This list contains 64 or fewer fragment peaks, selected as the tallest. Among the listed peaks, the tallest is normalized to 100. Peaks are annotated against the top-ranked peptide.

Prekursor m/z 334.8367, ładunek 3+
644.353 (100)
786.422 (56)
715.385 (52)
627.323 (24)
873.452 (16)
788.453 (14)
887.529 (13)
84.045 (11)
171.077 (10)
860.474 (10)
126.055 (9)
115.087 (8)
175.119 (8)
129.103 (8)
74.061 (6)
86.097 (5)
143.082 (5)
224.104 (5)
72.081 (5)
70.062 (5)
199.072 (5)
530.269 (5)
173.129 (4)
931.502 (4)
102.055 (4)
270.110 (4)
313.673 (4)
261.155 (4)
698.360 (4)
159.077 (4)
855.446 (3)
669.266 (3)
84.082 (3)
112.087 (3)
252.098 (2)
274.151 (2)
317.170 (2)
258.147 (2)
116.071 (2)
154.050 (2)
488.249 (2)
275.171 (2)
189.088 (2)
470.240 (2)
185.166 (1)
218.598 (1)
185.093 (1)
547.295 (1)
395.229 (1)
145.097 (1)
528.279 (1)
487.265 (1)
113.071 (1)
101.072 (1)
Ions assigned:
175.119 → y1 +R
547.295 → y4 +SRE
274.151 → y4++
644.353 → y5 +P
715.385 → y6 +A
786.422 → y7 +A
873.452 → y8 +S
530.269 → y4-NH3
627.323 → y5-NH3
313.673 → y5-H2O++
698.360 → y6-NH3
855.446 → y8-H2O
199.072 → b2-H2O
270.110 → b3-H2O
102.055 → a1
189.088 → a2
115.087 → internal AA-CO
143.082 → internal AA
159.077 → internal SA
185.093 → internal PS
470.240 → internal PSRE
84.045 → imm E-H2O
112.087 → imm R-NH3
Proposed sequence: ESAAPSRER
Estimated confidence: very high
Modified residues: none
Precursor error: -0.7 ppm
From protein: Tyrosine-protein kinase ABL2 (ABL2, P42684)
Organism: Homo sapiens
Observed mass: 1001.488 Da
Residues the ladder does not order: S6-E8

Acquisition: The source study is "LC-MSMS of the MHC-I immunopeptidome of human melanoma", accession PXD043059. The biological material was derived from Homo sapiens. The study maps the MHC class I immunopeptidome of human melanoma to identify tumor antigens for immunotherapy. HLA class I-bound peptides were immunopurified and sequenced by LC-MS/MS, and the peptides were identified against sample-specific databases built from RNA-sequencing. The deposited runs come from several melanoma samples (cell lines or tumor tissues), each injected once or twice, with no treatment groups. A protease was not used on the sample before the peptides were measured. The instrument used was orbitrap.